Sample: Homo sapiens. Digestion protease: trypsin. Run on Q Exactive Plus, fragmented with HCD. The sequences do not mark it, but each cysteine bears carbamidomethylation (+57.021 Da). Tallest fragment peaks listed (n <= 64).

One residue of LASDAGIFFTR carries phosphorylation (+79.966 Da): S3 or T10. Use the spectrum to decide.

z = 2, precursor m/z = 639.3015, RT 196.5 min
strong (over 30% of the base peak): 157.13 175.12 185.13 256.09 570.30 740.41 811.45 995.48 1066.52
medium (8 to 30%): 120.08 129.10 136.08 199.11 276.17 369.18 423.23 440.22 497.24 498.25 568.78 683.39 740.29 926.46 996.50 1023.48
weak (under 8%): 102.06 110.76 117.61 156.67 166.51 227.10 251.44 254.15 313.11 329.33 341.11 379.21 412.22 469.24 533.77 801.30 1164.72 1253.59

The modification lies on S3, hence LAS(ph)DAGIFFTR. Localization to S3 is in line with y4 at 570.30, y6 at 740.41 and y7 at 811.45; localization to T10 is not.

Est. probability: 0.99
Ion assignments: y1 = 175.12, y2 = 276.17, y3 = 423.23, y4 = 570.30, y5 = 683.39, y6 = 740.41, y7 = 811.45, b2 = 185.13, y9-H3PO4²⁺ = 498.25, y10-H3PO4 = 1066.52, y10-H3PO4²⁺ = 533.77, b3-H3PO4 = 254.15, b4-H3PO4 = 369.18, b5-H3PO4 = 440.22, b6-H3PO4 = 497.24, a2 = 157.13, Imm-F = 120.08